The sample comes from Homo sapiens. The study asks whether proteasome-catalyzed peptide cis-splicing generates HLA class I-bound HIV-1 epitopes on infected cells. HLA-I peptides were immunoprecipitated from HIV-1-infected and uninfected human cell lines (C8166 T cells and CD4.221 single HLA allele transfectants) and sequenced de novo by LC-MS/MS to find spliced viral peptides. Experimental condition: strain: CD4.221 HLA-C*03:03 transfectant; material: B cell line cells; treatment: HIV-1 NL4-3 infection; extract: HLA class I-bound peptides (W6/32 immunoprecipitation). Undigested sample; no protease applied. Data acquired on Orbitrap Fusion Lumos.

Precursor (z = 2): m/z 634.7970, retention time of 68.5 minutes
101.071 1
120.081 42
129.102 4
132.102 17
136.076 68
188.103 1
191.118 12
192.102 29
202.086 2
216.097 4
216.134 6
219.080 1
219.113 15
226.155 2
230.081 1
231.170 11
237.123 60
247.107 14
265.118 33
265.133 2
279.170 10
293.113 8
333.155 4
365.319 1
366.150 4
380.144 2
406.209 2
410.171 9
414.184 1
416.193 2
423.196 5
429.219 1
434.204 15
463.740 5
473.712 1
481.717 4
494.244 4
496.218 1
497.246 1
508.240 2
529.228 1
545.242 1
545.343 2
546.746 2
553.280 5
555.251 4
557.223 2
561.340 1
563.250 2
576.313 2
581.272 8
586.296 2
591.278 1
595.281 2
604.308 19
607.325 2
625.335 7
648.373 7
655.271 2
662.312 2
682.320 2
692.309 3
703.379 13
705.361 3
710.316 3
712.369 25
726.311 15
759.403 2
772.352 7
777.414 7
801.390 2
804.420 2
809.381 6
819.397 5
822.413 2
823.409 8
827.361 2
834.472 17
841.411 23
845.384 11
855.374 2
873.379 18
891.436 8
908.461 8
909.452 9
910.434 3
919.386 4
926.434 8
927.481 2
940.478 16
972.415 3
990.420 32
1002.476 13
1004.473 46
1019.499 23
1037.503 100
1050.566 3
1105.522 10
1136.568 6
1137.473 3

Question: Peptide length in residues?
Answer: 10 residues in total.

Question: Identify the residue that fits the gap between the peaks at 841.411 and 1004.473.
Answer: Taking the difference yields 163.062, in agreement with tyrosine (Y), residue mass 163.063.

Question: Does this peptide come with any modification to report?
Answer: Yes, it carries oxidation on M7.

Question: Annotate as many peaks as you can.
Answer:
136.08 immonium Y
237.12 a2
1004.47 y8
120.08 immonium F
265.12 b2
990.42 b8
712.37 y6
841.41 y7
132.10 y1
940.48 y8-CH4SO
434.20 internal-SKM[+15.9949]A
219.11 internal-AF
247.11 b2-H2O
191.12 internal-AF-CO
279.17 y2
1105.52 y9
410.17 b3-H2O
293.11 internal-YE
772.35 b6
648.37 y6-CH4SO
625.34 y5
777.41 y7-CH4SO
216.13 internal-SK
366.15 internal-M[+15.9949]AF
494.24 internal-KM[+15.9949]AF
919.39 b7
972.42 b8-H2O
557.22 b4
380.14 internal-YES
508.24 internal-YESK
561.34 y5-CH4SO
529.23 a4
219.08 internal-M[+15.9949]A
497.25 y4

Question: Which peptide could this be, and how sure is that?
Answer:
1) YTYESKM[+15.9949]AFL (confidence 0.99)

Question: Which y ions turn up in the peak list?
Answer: y1, y2, y4, y5, y6, y7, y8 and y9.

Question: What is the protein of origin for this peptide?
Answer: Nuclear pore complex protein Nup205 (NUP205, Q92621), residues 1551 to 1560.

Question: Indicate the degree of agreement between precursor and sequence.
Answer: m/z calculated: 634.7970. Resulting error: 0.0 ppm.